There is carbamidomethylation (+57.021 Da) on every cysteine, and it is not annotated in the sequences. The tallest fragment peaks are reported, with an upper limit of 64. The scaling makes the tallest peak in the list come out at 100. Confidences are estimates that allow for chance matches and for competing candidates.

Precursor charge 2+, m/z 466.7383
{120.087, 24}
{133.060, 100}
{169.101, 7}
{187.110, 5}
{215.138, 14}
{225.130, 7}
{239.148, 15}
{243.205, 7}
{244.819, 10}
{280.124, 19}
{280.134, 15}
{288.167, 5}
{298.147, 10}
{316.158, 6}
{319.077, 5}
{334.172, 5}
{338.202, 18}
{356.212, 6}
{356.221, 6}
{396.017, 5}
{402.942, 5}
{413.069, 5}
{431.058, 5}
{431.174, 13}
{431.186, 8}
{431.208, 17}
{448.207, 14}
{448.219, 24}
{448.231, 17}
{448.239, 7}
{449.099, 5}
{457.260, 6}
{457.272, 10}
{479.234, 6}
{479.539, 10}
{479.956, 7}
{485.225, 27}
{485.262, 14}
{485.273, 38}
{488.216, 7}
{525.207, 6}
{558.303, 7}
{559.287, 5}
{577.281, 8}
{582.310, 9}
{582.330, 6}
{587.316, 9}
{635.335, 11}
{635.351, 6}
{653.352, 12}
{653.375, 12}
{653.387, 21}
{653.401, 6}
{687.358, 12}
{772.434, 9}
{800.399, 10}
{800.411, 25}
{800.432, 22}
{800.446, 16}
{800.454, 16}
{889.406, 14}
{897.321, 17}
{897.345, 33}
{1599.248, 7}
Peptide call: EILEPAFN - fairly confident, 95%
Mods: none
Elemental formula: C43H65N9O14
Calculated monoisotopic mass: 931.4651 Da
Backbone bonds with an ion: 5 of 7
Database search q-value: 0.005
Observed mass: 931.462 Da
Termini: one end was not made by the enzyme
Order not shown by the fragments: E1-L3
Ion assignments: 133.060 y1, 800.411 b7, 448.219 y4, 338.202 b3-H2O, 280.134 y2, 215.138 a2, 485.262 b4, 653.352 b6, 635.335 b6-H2O, 582.310 b5, 431.186 y4-NH3, 356.221 b3

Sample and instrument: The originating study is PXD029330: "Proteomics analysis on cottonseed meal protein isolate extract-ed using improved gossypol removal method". Organism: Gossypium hirsutum. The study developed an alkaline extraction with an acidified ethanol gossypol-removal step to make a cottonseed meal protein isolate fit for human food. Label-free shotgun proteomics compared the isolate before and after gossypol removal, with three biological replicates each. Digestibility fractions from an in vitro pepsin and trypsin/chymotrypsin assay were also profiled. Experimental condition: material: cottonseed meal protein isolate; treatment: gossypol removal (phosphoric acid in ethanol). Proteins were digested with trypsin. Instrument = TripleTOF 6600.